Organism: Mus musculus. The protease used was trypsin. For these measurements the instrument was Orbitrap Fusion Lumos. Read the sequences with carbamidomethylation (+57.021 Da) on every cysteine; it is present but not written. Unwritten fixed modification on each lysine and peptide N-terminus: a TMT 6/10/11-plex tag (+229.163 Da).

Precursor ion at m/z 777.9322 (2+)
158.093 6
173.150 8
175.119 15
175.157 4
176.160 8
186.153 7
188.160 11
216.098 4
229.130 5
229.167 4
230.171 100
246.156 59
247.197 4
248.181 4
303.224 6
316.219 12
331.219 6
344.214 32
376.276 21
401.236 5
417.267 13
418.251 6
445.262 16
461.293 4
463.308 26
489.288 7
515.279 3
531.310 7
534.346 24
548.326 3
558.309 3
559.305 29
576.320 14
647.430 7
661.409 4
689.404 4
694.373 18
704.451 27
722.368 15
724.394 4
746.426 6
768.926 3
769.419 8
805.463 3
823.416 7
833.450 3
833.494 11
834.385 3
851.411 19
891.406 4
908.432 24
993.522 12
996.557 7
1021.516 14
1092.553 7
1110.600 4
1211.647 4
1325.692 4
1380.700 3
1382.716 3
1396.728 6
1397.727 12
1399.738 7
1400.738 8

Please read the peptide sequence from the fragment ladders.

The precursor has m/z 777.9322 and charge 2+, which gives a neutral mass of 1553.850 Da.

Reading the y ions from the C-terminus, with water plus a proton (19.018) as the start:
y1 376.276: +357.258 = K(+229.16)
y2 463.308: +87.032 = S
y3 534.346: +71.038 = A
y4 647.430: +113.084 = L/I
y5 704.451: +57.021 = G
y6 833.494: +129.043 = E
y7 996.557: +163.063 = Y
y8 1110.600: +114.043 = N
y9 1211.647: +101.047 = T
Gap between the last y ion and the whole peptide (MH+): 343.21 = N with the terminal +229.16

b series from the N-terminal end, starting value H+ (1.007):
b1 344.214: +343.207 = N with the terminal +229.16
b2 445.262: +101.048 = T
b3 559.305: +114.043 = N
b4 722.368: +163.063 = Y
b5 851.411: +129.043 = E
b6 908.432: +57.021 = G
b7 1021.516: +113.084 = L/I
b8 1092.553: +71.037 = A
Spacing between the final b ion and MH+ minus water: 444.29 = a mass that would fit K(+229.16) + S

The peptide comes out as NTNYEGLASK, calculated mass 1553.846 Da. Telling L from I takes more than these masses.

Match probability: 99%
Assigned peaks: y1 = 376.276, y2 = 463.308, y3 = 534.346, y4 = 647.430, y5 = 704.451, y6 = 833.494, y7 = 996.557, y8 = 1110.600, y9 = 1211.647, b1 = 344.214, b2 = 445.262, b3 = 559.305, b4 = 722.368, b5 = 851.411, b6 = 908.432, b7 = 1021.516, b8 = 1092.553, b5-NH3 = 834.385, b6-NH3 = 891.406, a1 = 316.219, a2 = 417.267, a3 = 531.310, a4 = 694.373, a5 = 823.416, a7 = 993.522, prec-H2O 2+ = 768.926, prec-NH3 2+ = 769.419, TN internal = 216.098, whole tag = 230.171